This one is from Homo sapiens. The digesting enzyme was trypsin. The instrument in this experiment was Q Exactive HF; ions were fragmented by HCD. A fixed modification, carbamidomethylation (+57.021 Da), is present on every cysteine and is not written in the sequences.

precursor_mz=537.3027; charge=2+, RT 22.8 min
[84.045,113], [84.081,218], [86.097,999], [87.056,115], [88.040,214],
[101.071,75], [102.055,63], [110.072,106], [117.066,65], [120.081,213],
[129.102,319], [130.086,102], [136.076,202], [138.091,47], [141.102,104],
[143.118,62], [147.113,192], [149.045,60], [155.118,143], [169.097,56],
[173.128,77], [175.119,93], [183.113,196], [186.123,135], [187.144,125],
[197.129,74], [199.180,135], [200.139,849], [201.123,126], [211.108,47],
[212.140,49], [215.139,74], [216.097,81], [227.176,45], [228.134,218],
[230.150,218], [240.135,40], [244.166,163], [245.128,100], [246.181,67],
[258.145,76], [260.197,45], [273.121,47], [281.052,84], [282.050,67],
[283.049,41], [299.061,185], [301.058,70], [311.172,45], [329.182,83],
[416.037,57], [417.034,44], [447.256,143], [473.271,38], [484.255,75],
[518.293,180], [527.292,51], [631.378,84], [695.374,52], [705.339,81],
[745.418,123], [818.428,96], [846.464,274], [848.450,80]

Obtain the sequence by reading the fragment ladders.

Precursor: m/z 537.3027; charge: 2+; neutral mass: 1072.591 Da.

Beginning at water plus a proton (19.018), read the y ions from the C-terminus:
y1 147.113: +128.095 = K
y2 246.181: +99.068 = V
y4 447.256: +201.075 = a mass that would fit N + S
y5 518.293: +71.037 = A
y6 631.378: +113.085 = L/I
y7 745.418: +114.040 = N
y8 846.464: +101.046 = T
Going from the last y ion to the whole peptide (MH+): 227.13 = a mass that would fit A + R, or L/I + N, or Q + V

Start at 1.007 (a proton) and follow the b series from the N-terminus:
b2 228.134: +227.127 = a mass that would fit A + R, or L/I + N, or Q + V
b3 329.182: +101.048 = T

Reading, N- to C-terminus: (227.127 Da)TNLA(201.075 Da)VK (unresolved stretches are given as masses). I and L are not distinguished.

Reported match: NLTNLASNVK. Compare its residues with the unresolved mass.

Gap 227.127 -> NL (227.127)
Gap 201.075 -> SN (201.075)
Whole peptide: calculated 1072.588 Da, measured 1072.591.

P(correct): 0.99
Peak identities: K-NH3 immonium = 84.081; L/I immonium = 86.097; a1 = 87.056; y1-H2O = 129.102; y1-NH3 = 130.086; y1 = 147.113; internal LT-CO = 187.144; internal LT-H2O = 197.129; a2 = 200.139; b2-NH3 = 211.108; internal LT = 215.139; internal TN = 216.097; b2 = 228.134; y2 = 246.181; internal ASN = 273.121; b3-H2O = 311.172; b3 = 329.182; y4 = 447.256; y5 = 518.293; y6 = 631.378; y7 = 745.418; y8 = 846.464